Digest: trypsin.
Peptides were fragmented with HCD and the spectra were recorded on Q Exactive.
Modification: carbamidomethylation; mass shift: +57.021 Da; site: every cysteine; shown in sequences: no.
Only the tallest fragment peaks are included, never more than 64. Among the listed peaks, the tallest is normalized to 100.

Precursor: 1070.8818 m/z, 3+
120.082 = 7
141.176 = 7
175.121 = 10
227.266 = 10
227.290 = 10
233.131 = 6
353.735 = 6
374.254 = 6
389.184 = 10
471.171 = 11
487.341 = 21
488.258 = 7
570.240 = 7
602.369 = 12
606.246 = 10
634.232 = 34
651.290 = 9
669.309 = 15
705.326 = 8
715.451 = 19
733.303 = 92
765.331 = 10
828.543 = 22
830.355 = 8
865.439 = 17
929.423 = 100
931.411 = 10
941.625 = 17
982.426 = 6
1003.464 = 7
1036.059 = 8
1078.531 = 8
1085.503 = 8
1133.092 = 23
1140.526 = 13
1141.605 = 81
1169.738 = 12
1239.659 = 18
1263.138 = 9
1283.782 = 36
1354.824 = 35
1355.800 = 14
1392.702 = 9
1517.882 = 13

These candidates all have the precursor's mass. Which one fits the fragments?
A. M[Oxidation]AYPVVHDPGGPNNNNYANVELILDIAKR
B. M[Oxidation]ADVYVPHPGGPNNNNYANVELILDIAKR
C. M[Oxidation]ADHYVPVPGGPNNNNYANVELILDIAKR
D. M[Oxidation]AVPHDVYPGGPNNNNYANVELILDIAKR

C - M[Oxidation]ADHYVPVPGGPNNNNYANVELILDIAKR. Totals of matched b and y ions: 15 for A, 15 for B, 20 for C and 15 for D.

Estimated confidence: 99%
Peaks accounted for: 175.12 is y1, 374.25 is y3, 471.17 is b4, 487.34 is y4, 570.24 is b5-64, 602.37 is y5, 634.23 is b5, 669.31 is b6-64, 715.45 is y6, 733.30 is b6, 828.54 is y7, 830.36 is b7, 929.42 is b8, 941.63 is y8, 1036.06 is y18^2, 1133.09 is y21-17^2, 1140.53 is b11, 1141.61 is y21^2, 1169.74 is y10, 1239.66 is y23^2, 1283.78 is y11, 1354.82 is y12, 1517.88 is y13